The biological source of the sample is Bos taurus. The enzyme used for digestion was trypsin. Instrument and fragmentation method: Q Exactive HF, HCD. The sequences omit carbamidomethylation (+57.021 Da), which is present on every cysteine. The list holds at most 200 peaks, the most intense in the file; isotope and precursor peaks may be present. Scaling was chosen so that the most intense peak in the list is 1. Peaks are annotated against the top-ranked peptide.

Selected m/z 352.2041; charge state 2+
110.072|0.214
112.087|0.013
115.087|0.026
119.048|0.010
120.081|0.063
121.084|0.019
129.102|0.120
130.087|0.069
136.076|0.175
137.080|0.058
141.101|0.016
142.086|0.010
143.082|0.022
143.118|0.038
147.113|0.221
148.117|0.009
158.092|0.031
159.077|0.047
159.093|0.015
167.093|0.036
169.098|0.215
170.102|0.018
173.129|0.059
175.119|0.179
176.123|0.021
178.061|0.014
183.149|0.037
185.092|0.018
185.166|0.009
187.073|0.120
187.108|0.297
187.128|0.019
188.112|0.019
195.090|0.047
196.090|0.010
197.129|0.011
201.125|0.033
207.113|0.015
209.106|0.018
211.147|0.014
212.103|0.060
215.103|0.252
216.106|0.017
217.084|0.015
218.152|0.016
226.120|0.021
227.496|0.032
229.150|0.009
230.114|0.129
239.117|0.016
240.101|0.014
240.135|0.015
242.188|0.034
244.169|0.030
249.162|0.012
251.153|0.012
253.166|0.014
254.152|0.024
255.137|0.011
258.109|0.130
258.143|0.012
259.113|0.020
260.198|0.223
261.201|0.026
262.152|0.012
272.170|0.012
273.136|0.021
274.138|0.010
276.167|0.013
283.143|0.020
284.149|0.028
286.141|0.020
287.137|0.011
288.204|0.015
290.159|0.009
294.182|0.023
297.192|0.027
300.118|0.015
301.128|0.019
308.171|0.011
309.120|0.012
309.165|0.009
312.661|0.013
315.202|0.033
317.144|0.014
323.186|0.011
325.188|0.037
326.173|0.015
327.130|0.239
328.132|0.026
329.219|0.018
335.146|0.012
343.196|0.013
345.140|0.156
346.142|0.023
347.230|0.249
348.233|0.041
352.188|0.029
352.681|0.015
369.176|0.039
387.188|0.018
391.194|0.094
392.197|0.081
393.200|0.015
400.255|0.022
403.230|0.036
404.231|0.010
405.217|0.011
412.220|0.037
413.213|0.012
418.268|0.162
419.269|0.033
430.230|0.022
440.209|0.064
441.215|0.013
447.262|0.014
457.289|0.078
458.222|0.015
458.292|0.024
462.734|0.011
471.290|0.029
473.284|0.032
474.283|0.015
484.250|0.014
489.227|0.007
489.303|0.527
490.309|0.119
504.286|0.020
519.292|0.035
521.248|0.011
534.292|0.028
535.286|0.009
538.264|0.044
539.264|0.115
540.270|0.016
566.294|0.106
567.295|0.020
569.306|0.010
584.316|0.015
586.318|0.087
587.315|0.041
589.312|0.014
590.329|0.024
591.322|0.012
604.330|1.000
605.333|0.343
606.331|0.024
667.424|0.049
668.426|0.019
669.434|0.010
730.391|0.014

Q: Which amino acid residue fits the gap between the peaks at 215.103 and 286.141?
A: A gap of 71.038 fits alanine (A), residue mass 71.037.

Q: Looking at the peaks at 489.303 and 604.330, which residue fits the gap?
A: Subtraction gives 115.027, which matches the residue mass of aspartate (D) (115.027).

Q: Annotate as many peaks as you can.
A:
- AA-CO internal, 115.087
- y1-H2O, 129.102
- y1-NH3, 130.087
- AA internal, 143.082
- y1, 147.113
- y1 isotope, 148.117
- AS internal, 159.077
- DA internal, 187.073
- a2, 187.108
- a2 isotope, 188.112
- y4-NH3 2+, 201.125
- AAS-H2O internal, 212.103
- b2, 215.103
- b2 isotope, 216.106
- AAS internal, 230.114
- y2-H2O, 242.188
- DAA internal, 258.109
- a3, 258.143
- DAA internal isotope, 259.113
- y2, 260.198
- y2 isotope, 261.201
- b3, 286.141
- y3-H2O, 329.219
- precursor-H2O 2+, 343.196
- DAAS internal, 345.140
- DAAS internal isotope, 346.142
- y3, 347.230
- y3 isotope, 348.233
- y4-H2O, 400.255
- y4, 418.268
- y4 isotope, 419.269
- y5-H2O, 471.290
- y5, 489.303
- y5 isotope, 490.309
- y6-H2O, 586.318
- y6, 604.330
- y6 isotope, 605.333
- y6 2nd isotope, 606.331

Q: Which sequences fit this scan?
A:
- VDAASLK (confident)

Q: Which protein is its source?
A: Decorin (DCN, P21793), residues 237 to 243.

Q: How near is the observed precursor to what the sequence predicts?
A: The m/z calculates to 352.2029, so the error is +3.5 ppm.

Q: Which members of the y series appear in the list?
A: y1, y2, y3, y4, y5 and y6.

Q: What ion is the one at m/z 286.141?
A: mz=286.141; ion=b3; description=the first 3 residues (VDA), charge 1+